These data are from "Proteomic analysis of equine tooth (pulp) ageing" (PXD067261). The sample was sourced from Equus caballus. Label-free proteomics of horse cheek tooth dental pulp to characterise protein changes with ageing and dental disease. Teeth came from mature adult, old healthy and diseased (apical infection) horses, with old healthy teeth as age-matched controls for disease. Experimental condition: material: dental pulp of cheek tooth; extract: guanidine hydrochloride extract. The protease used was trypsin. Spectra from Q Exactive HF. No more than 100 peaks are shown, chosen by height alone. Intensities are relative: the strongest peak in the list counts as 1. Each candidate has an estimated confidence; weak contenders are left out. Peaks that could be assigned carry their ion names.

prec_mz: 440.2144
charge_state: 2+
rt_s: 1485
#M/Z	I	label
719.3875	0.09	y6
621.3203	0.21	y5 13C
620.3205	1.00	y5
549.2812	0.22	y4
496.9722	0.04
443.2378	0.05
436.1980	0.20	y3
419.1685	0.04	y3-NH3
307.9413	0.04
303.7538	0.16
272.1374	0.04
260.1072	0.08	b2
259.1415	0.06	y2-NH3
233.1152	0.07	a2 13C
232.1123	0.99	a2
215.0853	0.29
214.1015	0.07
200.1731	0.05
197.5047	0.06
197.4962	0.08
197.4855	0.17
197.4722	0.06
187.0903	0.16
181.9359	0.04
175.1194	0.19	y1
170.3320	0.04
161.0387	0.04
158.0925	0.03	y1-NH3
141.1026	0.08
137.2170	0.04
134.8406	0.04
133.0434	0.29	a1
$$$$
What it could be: {"C[Carbamidomethyl]VALC[Carbamidomethyl]TR": "99%"}
Modified residues: carbamidomethylation on C1 and carbamidomethylation on C5; Chemical formula: C34H62N12O11S2; Calculated monoisotopic mass: 878.4102 Da